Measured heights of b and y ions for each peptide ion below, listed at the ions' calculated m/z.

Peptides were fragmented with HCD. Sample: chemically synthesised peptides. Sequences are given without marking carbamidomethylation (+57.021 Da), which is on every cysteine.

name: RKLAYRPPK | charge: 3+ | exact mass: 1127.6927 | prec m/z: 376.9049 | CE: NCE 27
Peak m/z	norm. int. [%]	Annotation
844.504	9	y7
731.420	28	y6
660.383	51	y5
632.388	5	b5
497.319	23	y4
491.801	11	b8(2+)
486.803	3	y8(2+)
469.325	9	b4
443.275	100	b7(2+)
422.756	9	y7(2+)
398.287	12	b3
394.748	86	b6(2+)
366.214	10	y6(2+)
341.218	30	y3
330.695	8	y5(2+)
316.698	6	b5(2+)
285.203	30	b2
244.166	14	y2
235.166	13	b4(2+)
199.647	9	b3(2+)
147.113	12	y1
143.105	2	b2(2+)

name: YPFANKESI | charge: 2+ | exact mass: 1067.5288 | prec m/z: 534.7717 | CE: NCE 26
Peak m/z	norm. int. [%]	Annotation
937.441	5	b8
905.473	14	y8
850.409	5	b7
808.420	34	y7
721.367	3	b6
661.352	16	y6
590.314	9	y5
479.229	2	b4
476.271	2	y4
469.224	8	b8(2+)
453.240	100	y8(2+)
425.708	2	b7(2+)
408.192	5	b3
404.714	6	y7(2+)
261.123	14	b2
219.134	8	y2
132.102	5	y1

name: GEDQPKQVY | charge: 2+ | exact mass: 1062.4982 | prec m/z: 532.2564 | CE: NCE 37
Peak m/z	norm. int. [%]	Annotation
882.432	16	b8
877.441	2	y7
783.363	65	b7
655.305	15	b6
634.356	31	y5
537.303	8	y4
527.210	5	b5
430.157	10	b4
409.208	5	y3
392.185	6	b7(2+)
328.156	1	b6(2+)
302.098	19	b3
281.150	11	y2
187.071	60	b2
182.081	100	y1

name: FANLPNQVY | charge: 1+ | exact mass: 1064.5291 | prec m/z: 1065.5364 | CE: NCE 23
Peak m/z	norm. int. [%]	Annotation
884.462	46	b8
847.431	6	y7
785.394	15	b7
733.388	10	y6
657.336	6	b6
620.304	100	y5
543.293	2	b5
446.240	6	b4
409.208	2	y3
333.156	5	b3

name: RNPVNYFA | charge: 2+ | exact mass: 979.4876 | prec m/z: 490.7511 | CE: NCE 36
Peak m/z	norm. int. [%]	Annotation
891.447	1	b7
744.379	38	b6
581.315	100	b5
467.272	14	b4
372.693	2	b6(2+)
368.204	3	b3
291.161	1	b5(2+)
271.151	17	b2
237.123	15	y2
234.140	4	b4(2+)

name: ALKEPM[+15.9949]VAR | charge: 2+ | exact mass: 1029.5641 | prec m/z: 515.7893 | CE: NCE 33
Peak m/z	norm. int. [%]	Annotation
846.450	30	y7
718.355	47	y6
589.313	100	y5
492.260	2	y4
480.271	8	y8(2+)
442.266	33	b4
423.729	40	y7(2+)
345.224	3	y3
313.223	5	b3
295.160	11	y5(2+)
246.156	3	y2
185.128	7	b2
175.119	14	y1

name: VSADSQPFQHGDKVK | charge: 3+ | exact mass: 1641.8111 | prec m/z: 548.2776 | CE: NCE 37
Peak m/z	norm. int. [%]	Annotation
1270.654	3	y11
1055.563	100	y9
958.510	12	y8
772.379	15	y14(2+)
728.863	9	y13(2+)
699.326	3	b13(2+)
693.344	9	y12(2+)
683.383	27	y6
635.831	13	y11(2+)
549.254	1	b10(2+)
546.325	20	y5
528.285	41	y9(2+)
489.303	3	y4
479.759	3	y8(2+)
460.204	1	b5
374.276	11	y3
246.181	10	y2
187.108	27	b2
147.113	20	y1

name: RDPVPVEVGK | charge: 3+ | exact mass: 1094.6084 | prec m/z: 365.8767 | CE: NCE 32
Peak m/z	norm. int. [%]	Annotation
628.366	31	y6
531.314	16	y5
470.261	2	y9(2+)
468.257	45	b4
432.245	23	y4
369.188	99	b3
314.687	15	y6(2+)
303.203	29	y3
272.135	100	b2
204.134	34	y2
147.113	12	y1

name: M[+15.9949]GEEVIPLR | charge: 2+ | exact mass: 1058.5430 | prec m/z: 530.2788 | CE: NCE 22
Peak m/z	norm. int. [%]	Annotation
912.515	7	y8
885.439	1	b8
855.493	10	y7
726.451	39	y6
675.302	32	b6
597.408	26	y5
562.218	28	b5
498.340	34	y4
463.149	18	b4
428.250	1	y7(2+)
385.256	100	y3
334.107	29	b3
288.203	1	y2
205.064	22	b2
175.119	4	y1